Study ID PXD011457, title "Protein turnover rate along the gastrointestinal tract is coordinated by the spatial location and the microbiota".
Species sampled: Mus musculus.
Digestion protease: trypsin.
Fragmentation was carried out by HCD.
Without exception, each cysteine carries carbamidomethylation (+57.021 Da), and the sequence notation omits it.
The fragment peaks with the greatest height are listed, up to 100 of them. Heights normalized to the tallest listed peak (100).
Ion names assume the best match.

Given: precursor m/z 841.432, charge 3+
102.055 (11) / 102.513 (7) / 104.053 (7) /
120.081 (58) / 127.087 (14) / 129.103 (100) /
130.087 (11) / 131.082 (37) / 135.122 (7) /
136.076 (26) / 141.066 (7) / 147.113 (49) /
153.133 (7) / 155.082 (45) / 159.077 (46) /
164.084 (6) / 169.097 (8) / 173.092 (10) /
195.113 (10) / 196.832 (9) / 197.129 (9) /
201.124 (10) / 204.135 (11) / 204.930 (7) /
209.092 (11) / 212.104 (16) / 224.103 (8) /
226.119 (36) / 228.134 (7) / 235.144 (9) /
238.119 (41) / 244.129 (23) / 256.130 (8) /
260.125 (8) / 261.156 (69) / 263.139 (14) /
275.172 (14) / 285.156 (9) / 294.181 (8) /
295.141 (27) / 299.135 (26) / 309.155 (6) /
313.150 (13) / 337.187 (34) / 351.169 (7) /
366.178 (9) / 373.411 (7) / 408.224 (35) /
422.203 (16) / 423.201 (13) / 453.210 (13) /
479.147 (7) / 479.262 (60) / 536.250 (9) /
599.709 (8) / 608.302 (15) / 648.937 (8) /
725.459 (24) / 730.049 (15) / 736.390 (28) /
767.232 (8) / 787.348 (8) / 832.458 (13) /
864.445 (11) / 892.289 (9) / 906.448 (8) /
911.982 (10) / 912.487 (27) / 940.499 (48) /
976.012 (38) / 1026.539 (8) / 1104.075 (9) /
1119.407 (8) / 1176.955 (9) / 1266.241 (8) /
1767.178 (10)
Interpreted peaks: immonium E (102.06), immonium F (120.08), int. GP-CO (127.09), y(1)-H2O+ (129.10), y(1)-NH3+ (130.09), y(2)++ (131.08), b(2)-H2O+ (141.07), y(1)+ (147.11), int. GP (155.08), b(2)+ (159.08), int. AT (173.09), int. IS (201.12), int. GPG (212.10), int. TGP-H2O (238.12), y(2)-NH3+ (244.13), int. TGP (256.13), b(3)+ (260.13), y(2)+ (261.16), b(4)-H2O+ (299.14), int. TGPG (313.15), y(3)+ (408.22), b(6)-H2O+ (453.21), y(4)+ (479.26), y(5)+ (608.30), y(17)++ (911.98), y(18)++ (940.50), y(19)++ (976.01), y(20)++ (1026.54)
Matches:
1) SATGPGTAGGSVISRTQSSLVEAFNK, strong, 90%
Modifications: none
Matched intensity: 59%
Bond coverage: 11 of 25
Source protein: Zinc finger protein 687 (Znf687, Q9D2D7)
Protein's organism: Mus musculus
Order taken from the database: S1-A2, G4-G6, G10-V21